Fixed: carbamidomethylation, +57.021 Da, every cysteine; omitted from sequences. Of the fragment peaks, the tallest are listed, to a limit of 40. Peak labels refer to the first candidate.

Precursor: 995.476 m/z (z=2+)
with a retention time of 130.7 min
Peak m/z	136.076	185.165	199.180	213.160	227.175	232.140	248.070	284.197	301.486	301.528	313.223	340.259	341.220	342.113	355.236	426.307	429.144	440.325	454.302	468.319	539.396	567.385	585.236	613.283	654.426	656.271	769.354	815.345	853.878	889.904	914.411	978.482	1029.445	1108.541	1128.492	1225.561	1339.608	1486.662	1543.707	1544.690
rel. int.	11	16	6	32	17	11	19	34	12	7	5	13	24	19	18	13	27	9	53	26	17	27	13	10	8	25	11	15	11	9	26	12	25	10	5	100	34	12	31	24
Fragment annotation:
- 136.076: imm. Y
- 185.165: a2+
- 213.160: b2+
- 232.140: y2+
- 284.197: b3+
- 613.283: y11++
- 815.345: y7+
- 853.878: y15++
- 914.411: y8+
- 1029.445: y9+
- 1225.561: y11+
- 1339.608: y12+
- 1486.662: y13+
- 1543.707: y14+
Top hit: VLAYGFNPVDVEN(-17.03)GHYGR
Confidence: 70%
Could also be: other (confidence 30%)
Observed mass: 1988.937 Da

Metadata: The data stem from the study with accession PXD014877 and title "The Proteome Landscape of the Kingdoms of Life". Experimental condition: organism: Gallus gallus; fraction: high-pH fraction 7. The proteins underwent trypsin digestion. These are HCD spectra acquired on Q Exactive.